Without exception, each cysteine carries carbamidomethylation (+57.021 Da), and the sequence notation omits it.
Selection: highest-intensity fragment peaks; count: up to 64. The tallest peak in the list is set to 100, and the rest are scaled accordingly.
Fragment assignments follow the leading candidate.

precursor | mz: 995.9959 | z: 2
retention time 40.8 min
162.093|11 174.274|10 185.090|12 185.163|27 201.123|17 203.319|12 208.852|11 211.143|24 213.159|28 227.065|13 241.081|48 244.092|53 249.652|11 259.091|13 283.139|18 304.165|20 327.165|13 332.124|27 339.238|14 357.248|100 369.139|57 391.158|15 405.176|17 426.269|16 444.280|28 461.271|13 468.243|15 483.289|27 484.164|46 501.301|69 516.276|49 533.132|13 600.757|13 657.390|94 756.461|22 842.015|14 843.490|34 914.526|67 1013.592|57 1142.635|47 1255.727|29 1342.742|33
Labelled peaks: 357.25 y3+, 444.28 y4+, 501.30 y5+, 657.39 y7+, 756.46 y8+, 843.49 y9+, 914.53 y10+, 1013.59 y11+, 1142.64 y12+, 1255.73 y13+, 1342.74 y14+, 259.09 b2+, 339.24 y3-H2O+, 426.27 y4-H2O+, 483.29 y5-H2O+, 241.08 b2-H2O+, 369.14 b3-H2O+, 484.16 b4-H2O+, 185.09 internal SP, 201.12 internal SL, 211.14 internal PL, 244.09 internal QD, 391.16 internal QDF
Candidate: EEQDFSLEVASVGVGSPLK
Conf.: very strong
Monoisotopic mass: 1989.9895 Da
Error: -6.2 ppm
Bonds covered: 12 of 18
Neutral mass: 1989.977 Da

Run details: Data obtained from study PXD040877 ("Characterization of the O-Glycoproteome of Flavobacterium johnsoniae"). The origin of the sample is Flavobacterium johnsoniae UW101. Recorded for this sample: strain: UW101; material: soluble fraction; extract: SDS-PAGE gel bands, trypsin digest. Digested with trypsin. Instrument used: Orbitrap Fusion Lumos.